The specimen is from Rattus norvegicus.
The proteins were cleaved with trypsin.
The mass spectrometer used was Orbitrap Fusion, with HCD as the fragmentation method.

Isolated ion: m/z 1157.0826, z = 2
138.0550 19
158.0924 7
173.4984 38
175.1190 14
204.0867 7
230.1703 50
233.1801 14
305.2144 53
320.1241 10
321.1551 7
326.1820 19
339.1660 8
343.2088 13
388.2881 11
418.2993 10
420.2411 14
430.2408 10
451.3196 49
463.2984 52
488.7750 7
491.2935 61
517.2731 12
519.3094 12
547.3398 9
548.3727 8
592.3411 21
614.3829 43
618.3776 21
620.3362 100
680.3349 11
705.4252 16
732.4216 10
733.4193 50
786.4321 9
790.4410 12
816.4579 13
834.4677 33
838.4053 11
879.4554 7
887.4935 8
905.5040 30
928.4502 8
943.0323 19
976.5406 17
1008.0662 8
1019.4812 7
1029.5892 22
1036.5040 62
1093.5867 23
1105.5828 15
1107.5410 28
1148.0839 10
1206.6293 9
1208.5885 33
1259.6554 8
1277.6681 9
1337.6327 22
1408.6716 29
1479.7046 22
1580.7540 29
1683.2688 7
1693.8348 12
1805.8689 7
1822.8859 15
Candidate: (+304.21)-WEITAAETAPTSAYSSPAR (very strong)
Elemental formula: C96[13C]7H158N24[15N]2O34; Calculated monoisotopic mass: 2312.1609 Da; Mass error: -4.4 ppm; Cleavages seen: 15 of 18; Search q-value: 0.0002; Protein: Heat shock 70 kDa protein 12A (Hspa12a, A0A8I6A691); Residues: 25-43; Observed mass: 2312.151 Da; Residues whose order the peaks leave open: P10-T11, S12-A13, P17-A18
Peak labels:
158.0924 y1-NH3
175.1190 y1
305.2144 whole tag
326.1820 y3-NH3
343.2088 y3
430.2408 y4
463.2984 a1
491.2935 b1
517.2731 y5
592.3411 a2
620.3362 b2
680.3349 y6
705.4252 a3
733.4193 b3
816.4579 b4-H2O
834.4677 b4
838.4053 y8
887.4935 b5-H2O
905.5040 b5
976.5406 b6
1019.4812 y10-NH3
1036.5040 y10
1105.5828 b7
1107.5410 y11
1148.0839 precursor-H2O++
1206.6293 b8
1208.5885 y12
1259.6554 b9-H2O
1277.6681 b9
1337.6327 y13
1408.6716 y14
1479.7046 y15
1580.7540 y16
1693.8348 y17
1805.8689 y18-NH3
1822.8859 y18